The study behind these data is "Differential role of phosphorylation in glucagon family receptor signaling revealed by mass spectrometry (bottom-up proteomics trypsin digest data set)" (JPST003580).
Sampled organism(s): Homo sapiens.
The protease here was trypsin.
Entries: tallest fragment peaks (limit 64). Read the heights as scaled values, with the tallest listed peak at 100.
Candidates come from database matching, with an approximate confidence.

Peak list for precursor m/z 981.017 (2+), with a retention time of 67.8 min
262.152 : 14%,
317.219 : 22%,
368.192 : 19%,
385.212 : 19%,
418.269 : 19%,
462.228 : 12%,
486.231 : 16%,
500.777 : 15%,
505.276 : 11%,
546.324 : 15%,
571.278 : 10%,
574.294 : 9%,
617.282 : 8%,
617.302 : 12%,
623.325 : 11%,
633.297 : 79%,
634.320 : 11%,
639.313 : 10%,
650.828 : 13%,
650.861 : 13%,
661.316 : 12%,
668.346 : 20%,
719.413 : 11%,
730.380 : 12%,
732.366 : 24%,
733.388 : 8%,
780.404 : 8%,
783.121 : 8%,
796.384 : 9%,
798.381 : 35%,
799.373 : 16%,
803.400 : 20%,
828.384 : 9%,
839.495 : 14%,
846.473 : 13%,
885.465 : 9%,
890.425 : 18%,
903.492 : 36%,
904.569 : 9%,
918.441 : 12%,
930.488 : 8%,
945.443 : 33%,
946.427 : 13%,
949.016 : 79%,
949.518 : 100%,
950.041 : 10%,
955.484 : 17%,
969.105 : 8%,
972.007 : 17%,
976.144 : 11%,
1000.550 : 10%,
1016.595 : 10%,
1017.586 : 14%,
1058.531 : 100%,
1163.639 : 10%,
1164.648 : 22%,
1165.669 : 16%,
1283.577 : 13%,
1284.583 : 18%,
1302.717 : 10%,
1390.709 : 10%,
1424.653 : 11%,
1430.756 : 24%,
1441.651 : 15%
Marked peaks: 317.219 y3 +VAK, 418.269 y4 +T, 546.324 y5 +Q, 903.492 y8 +PM(ox)L, 1016.595 y9 +L, 1163.639 y10 +F, 650.861 y11++ +H, 385.212 b3 +(cam)-VLD, 661.316 b5 +FE, 798.381 b6 +H, 945.443 b7 +F, 1058.531 b8 +L, 839.495 y8-CH4SO, 780.404 y13-NH3++, 1284.583 b10-H2O, 949.016 parent-CH4SO++, 972.007 parent-H2O++, 949.518 parent-CH4SO++ M+1
ID: (cam)-VLDFEHFLPM(ox)LQTVAK [75%]